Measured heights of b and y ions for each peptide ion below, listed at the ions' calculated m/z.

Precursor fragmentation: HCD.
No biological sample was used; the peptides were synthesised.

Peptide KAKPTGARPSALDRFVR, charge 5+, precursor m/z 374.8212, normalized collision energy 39
• m/z 175.119: 100 [y1]
• m/z 200.139: 23 [b2]
• m/z 274.187: 17 [y2]
• m/z 289.182: 90 [y4 2+]
• m/z 328.234: 3 [b3]
• m/z 346.696: 7 [y5 2+]
• m/z 354.201: 7 [y9 3+]
• m/z 403.238: 17 [y6 2+]
• m/z 421.256: 47 [y3]
• m/z 429.914: 7 [y11 3+]
• m/z 438.756: 10 [y7 2+]
• m/z 448.921: 57 [y12 3+]
• m/z 482.272: 20 [y8 2+]
• m/z 482.604: 60 [y13 3+]
• m/z 514.955: 70 [y14 3+]
• m/z 530.799: 93 [y9 2+]
• m/z 577.357: 10 [y4]

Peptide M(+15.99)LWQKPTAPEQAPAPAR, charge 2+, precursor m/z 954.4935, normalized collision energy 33
• m/z 175.119: 3 [y1]
• m/z 261.127: 9 [b2]
• m/z 343.209: 2 [y3]
• m/z 447.206: 16 [b3]
• m/z 511.299: 6 [y5]
• m/z 575.265: 4 [b4]
• m/z 582.336: 3 [y6]
• m/z 667.365: 6 [y13 2+]
• m/z 710.394: 5 [y7]
• m/z 880.976: 2 [y16 2+]
• m/z 936.490: 18 [y9]
• m/z 1007.527: 4 [y10]
• m/z 1108.575: 5 [y11]
• m/z 1205.627: 100 [y12]
• m/z 1333.722: 18 [y13]
• m/z 1461.781: 6 [y14]
• m/z 1647.860: 2 [y15]

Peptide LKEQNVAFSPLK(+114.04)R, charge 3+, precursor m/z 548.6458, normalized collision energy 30
• m/z 175.119: 6 [y1]
• m/z 242.186: 3 [b2]
• m/z 307.169: 3 [b5 2+]
• m/z 314.200: 55 [y4 2+]
• m/z 356.703: 8 [b6 2+]
• m/z 357.716: 18 [y5 2+]
• m/z 392.222: 5 [b7 2+]
• m/z 417.257: 10 [y2]
• m/z 431.251: 4 [y6 2+]
• m/z 465.756: 2 [b8 2+]
• m/z 499.287: 2 [b4]
• m/z 509.272: 3 [b9 2+]
• m/z 530.341: 13 [y3]
• m/z 613.330: 13 [b5]
• m/z 614.340: 4 [b11 2+]
• m/z 627.394: 100 [y4]
• m/z 712.399: 16 [b6]
• m/z 714.426: 54 [y5]
• m/z 765.923: 5 [y12 2+]
• m/z 783.436: 29 [b7]
• m/z 861.494: 53 [y6]
• m/z 930.504: 8 [b8]
• m/z 932.531: 21 [y7]
• m/z 1017.536: 4 [b9]

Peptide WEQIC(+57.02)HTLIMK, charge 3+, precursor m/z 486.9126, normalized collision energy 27
• m/z 147.113: 37 [y1]
• m/z 278.153: 42 [y2]
• m/z 316.129: 25 [b2]
• m/z 371.718: 12 [y6 2+]
• m/z 391.237: 13 [y3]
• m/z 444.188: 8 [b3]
• m/z 451.733: 21 [y7 2+]
• m/z 504.321: 11 [y4]
• m/z 508.275: 25 [y8 2+]
• m/z 534.750: 4 [b8 2+]
• m/z 557.272: 2 [b4]
• m/z 572.304: 42 [y9 2+]
• m/z 605.369: 27 [y5]
• m/z 636.826: 100 [y10 2+]
• m/z 656.812: 4 [b10 2+]
• m/z 742.428: 22 [y6]
• m/z 902.459: 30 [y7]
• m/z 1015.543: 13 [y8]
• m/z 1068.493: 2 [b8]
• m/z 1181.577: 2 [b9]

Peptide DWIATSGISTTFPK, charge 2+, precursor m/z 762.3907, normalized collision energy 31
• m/z 147.113: 3 [y1]
• m/z 244.166: 23 [y2]
• m/z 302.114: 100 [b2]
• m/z 391.234: 11 [y3]
• m/z 415.198: 21 [b3]
• m/z 486.235: 6 [b4]
• m/z 492.282: 4 [y4]
• m/z 587.282: 2 [b5]
• m/z 593.329: 5 [y5]
• m/z 680.361: 15 [y6]
• m/z 731.336: 2 [b7]
• m/z 793.445: 5 [y7]
• m/z 850.467: 19 [y8]
• m/z 937.499: 23 [y9]
• m/z 1038.547: 32 [y10]
• m/z 1109.584: 48 [y11]
• m/z 1222.668: 14 [y12]

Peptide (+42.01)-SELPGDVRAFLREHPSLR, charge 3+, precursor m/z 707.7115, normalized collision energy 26
• m/z 130.050: 21 [b1]
• m/z 175.119: 58 [y1]
• m/z 259.092: 26 [b2]
• m/z 372.177: 26 [b3]
• m/z 472.288: 5 [y4]
• m/z 504.291: 11 [y8 2+]
• m/z 609.347: 26 [y5]
• m/z 613.344: 11 [y10 2+]
• m/z 692.373: 32 [b12 2+]
• m/z 738.389: 16 [y6]
• m/z 740.928: 21 [y12 2+]
• m/z 756.894: 37 [b13 2+]
• m/z 826.953: 11 [y14 2+]
• m/z 875.479: 100 [y15 2+]
• m/z 974.008: 47 [b17 2+]

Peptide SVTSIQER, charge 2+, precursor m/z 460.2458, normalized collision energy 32
• m/z 175.119: 13 [y1]
• m/z 187.108: 22 [b2]
• m/z 288.155: 2 [b3]
• m/z 304.162: 4 [y2]
• m/z 432.220: 17 [y3]
• m/z 545.304: 18 [y4]
• m/z 632.336: 33 [y5]
• m/z 733.384: 100 [y6]